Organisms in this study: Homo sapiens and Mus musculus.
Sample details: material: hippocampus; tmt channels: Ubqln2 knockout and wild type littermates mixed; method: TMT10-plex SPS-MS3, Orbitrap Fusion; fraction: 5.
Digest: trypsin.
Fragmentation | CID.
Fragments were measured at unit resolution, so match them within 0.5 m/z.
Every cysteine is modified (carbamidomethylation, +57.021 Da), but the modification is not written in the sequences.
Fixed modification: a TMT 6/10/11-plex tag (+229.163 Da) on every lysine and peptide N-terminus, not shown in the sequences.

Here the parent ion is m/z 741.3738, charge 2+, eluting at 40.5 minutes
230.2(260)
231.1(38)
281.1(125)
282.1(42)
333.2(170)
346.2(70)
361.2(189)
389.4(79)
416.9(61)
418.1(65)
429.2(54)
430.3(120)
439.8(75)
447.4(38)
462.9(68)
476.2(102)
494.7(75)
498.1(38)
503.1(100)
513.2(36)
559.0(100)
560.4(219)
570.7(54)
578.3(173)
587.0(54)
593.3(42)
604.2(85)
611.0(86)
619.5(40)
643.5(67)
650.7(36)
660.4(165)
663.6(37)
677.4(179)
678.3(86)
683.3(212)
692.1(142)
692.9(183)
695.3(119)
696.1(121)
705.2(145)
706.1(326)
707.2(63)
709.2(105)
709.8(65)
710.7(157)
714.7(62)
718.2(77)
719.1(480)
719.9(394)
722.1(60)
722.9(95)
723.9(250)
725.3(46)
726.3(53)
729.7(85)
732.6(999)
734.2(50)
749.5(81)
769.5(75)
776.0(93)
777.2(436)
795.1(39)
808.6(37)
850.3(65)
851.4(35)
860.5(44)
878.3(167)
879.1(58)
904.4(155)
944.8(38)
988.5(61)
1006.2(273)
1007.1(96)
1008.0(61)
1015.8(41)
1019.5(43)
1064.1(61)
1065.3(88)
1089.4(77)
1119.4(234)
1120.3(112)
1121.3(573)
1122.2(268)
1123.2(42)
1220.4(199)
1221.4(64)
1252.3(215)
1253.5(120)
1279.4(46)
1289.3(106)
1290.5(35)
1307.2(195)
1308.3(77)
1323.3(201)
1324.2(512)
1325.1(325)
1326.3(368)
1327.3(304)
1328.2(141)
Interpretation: MGCQATQLTSR 0.99
Molecular formula: C56[13C]4H105N18[15N]O20S2
Matched intensity: 32%
Observed mass: 1480.733 Da
Fragment annotation: 732.6 (parent-18(2+)), 1121.3 (y10), 777.2 (b5), 706.1 (b4), 1006.2 (b7), 1122.2 (y10 iso1), 1119.4 (b8), 1220.4 (b9), 361.2 (b1), 878.3 (b6), 705.2 (y6), 1120.3 (b8 iso1), 476.2 (y4), 1007.1 (b7 iso1), 604.2 (y5), 418.1 (b2), 1221.4 (b9 iso1), 707.2 (b4 iso1), 879.1 (b6 iso1)